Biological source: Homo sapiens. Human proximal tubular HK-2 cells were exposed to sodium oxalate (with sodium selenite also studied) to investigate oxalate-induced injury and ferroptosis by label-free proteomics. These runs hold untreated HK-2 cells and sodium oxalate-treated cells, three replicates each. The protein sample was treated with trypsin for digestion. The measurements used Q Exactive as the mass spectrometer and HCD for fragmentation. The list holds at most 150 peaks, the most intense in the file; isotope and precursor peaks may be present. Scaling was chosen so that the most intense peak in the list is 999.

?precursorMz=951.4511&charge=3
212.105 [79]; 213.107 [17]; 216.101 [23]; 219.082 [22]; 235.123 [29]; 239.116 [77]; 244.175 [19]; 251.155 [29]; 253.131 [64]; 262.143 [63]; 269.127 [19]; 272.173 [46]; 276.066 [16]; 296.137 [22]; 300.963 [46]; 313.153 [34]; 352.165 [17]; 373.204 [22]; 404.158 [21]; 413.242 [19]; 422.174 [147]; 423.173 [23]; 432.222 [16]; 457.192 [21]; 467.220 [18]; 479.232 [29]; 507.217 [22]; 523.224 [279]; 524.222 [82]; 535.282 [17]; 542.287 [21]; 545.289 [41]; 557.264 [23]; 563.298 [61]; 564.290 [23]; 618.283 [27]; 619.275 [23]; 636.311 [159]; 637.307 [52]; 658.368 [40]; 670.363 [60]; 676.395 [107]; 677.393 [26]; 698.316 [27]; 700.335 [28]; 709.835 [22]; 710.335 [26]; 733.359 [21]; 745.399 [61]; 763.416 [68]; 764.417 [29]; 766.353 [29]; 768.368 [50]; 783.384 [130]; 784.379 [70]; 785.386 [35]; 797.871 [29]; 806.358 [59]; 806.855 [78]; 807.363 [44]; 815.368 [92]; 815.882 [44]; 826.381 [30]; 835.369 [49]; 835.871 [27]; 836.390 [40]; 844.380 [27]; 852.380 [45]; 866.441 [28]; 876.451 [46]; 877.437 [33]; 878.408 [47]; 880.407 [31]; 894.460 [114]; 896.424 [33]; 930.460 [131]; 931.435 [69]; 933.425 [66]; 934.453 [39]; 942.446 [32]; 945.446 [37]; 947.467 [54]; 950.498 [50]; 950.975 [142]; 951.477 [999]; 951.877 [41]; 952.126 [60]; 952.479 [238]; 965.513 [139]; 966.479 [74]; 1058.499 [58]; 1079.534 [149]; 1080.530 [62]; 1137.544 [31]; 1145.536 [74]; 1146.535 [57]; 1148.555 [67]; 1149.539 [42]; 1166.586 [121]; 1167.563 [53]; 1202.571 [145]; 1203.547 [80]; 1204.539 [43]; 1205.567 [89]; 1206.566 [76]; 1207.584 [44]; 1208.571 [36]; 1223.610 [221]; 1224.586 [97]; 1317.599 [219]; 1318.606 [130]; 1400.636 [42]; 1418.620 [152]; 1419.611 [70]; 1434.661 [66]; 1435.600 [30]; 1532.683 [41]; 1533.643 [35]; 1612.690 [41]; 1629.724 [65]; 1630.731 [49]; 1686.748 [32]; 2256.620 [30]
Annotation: y4 523.224, b13 1223.610, y11 1317.599, y5 636.311, y12 1418.620, b11 1079.534, y3 422.174, y10 1202.571, b10 965.513, y7 930.460, y11 isotope 1318.606, y6 783.384, b12 1166.586, b9 894.460, b7 676.395, y14 2+ 815.368, b13-H2O 1205.567, internal PN 212.105, y14-NH3 2+ 806.855, b2 239.116, b13-H2O isotope 1206.566, y9 1145.536, y12 isotope 1419.611, b8 763.416, b12-H2O 1148.555, b15 1434.661, y14 1629.724, y2 262.143, b11 isotope 1080.530, b6 563.298, b8-H2O 745.399, y14-H2O 2+ 806.358, y8 1058.499, y9 isotope 1146.535, b10-H2O 947.467, b16 2+ 768.368, y15-NH3 2+ 835.369, y14 isotope 1630.731, y16-H2O 2+ 878.408, b9-H2O 876.451, y14-NH3 2+ isotope 807.363, y12-H2O 1400.636, b12-NH3 1149.539, b6-H2O 545.289, y14-NH3 1612.690, y13 1532.683, b7-H2O 658.368, precursor-H2O 3+ 945.446, internal PNT 313.153, y15 1686.748, b8 isotope 764.417, y6-NH3 766.353, y5-H2O 618.283, y15-NH3 2+ isotope 835.871, y12 2+ isotope 710.335, b7 isotope 677.393, y3 isotope 423.173, internal NT 216.101, y5-NH3 619.275, internal SM 219.082, y12 2+ 709.835, b3 296.137, b8-H2O 2+ 373.204, y3-H2O 404.158, internal GPN 269.127, internal PN isotope 213.107, internal C(cam)D 276.066
Top hit: HTGPGLLSMANSGPNTN(deam)GSQFFLTC(cam)DK
Match probability: 95%
Chemical formula: C121H186N34O42S2
Theoretical neutral mass: 2851.2905 Da
Cleavages seen: 22 of 26
From protein: Peptidyl-prolyl cis-trans isomerase E (PPIE, Q9UNP9)
Position in protein: 228-254
Residues whose order the peaks leave open: H1-T2, P4-L6, D26-K27